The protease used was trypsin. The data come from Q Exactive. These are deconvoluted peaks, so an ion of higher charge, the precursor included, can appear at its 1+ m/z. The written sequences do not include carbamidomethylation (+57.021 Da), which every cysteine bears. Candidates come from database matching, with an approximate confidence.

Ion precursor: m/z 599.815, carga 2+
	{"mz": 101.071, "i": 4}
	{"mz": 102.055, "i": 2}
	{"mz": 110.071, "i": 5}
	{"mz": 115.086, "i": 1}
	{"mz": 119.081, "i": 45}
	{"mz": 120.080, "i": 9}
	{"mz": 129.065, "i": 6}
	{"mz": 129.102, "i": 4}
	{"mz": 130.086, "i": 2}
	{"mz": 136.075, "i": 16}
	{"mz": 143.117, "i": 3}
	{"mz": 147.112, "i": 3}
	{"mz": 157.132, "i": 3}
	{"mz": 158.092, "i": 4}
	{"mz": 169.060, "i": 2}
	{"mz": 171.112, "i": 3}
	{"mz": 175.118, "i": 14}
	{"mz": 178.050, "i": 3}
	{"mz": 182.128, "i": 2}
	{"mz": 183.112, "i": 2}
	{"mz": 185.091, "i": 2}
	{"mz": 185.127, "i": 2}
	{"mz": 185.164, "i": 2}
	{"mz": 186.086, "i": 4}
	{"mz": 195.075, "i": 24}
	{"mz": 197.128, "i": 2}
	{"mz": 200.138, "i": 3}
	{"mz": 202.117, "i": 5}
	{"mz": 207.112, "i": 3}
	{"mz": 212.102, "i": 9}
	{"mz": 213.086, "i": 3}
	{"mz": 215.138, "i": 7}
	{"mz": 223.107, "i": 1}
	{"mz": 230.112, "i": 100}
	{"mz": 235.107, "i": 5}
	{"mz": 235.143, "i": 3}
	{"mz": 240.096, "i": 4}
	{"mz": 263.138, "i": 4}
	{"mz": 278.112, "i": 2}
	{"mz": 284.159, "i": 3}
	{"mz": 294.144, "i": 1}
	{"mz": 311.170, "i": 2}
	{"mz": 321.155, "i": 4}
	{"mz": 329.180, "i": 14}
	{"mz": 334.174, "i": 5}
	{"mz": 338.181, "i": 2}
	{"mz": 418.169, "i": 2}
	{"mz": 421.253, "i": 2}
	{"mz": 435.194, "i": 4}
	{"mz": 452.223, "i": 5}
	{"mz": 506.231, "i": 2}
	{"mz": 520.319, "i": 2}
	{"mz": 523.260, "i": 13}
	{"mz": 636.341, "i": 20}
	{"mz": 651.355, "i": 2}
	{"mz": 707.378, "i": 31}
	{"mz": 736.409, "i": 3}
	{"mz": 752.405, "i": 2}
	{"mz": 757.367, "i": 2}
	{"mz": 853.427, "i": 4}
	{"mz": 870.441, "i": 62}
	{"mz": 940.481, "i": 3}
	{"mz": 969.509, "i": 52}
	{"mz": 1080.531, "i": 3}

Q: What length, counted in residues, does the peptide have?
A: Length: 10 residues.

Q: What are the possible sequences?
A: TQVYALANYR
Confidence: 99%

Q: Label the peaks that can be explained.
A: 175.12 = y1; 338.18 = y2; 452.22 = y3; 523.26 = y4; 636.34 = y5; 707.38 = y6; 870.44 = y7; 969.51 = y8; 230.11 = b2; 329.18 = b3; 158.09 = y1-NH3; 321.16 = y2-NH3; 435.19 = y3-NH3; 506.23 = y4-NH3; 212.10 = b2-H2O; 213.09 = b2-NH3; 311.17 = b3-H2O; 202.12 = a2; 157.13 = int. AL-CO; 185.13 = int. AL; 186.09 = int. AN; 207.11 = int. YA-CO; 235.11 = int. YA; 235.14 = int. VY-CO; 263.14 = int. VY; 278.11 = int. NY; 334.17 = int. VYA; 101.07 = imm(Q); 136.08 = imm(Y)

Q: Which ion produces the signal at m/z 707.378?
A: mz=707.378; ion=y6; description=the last 6 residues (ALANYR), charge 1+

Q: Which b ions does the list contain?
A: b2 and b3.

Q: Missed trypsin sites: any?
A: Zero.

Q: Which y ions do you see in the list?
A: y1, y2, y3, y4, y5, y6, y7 and y8.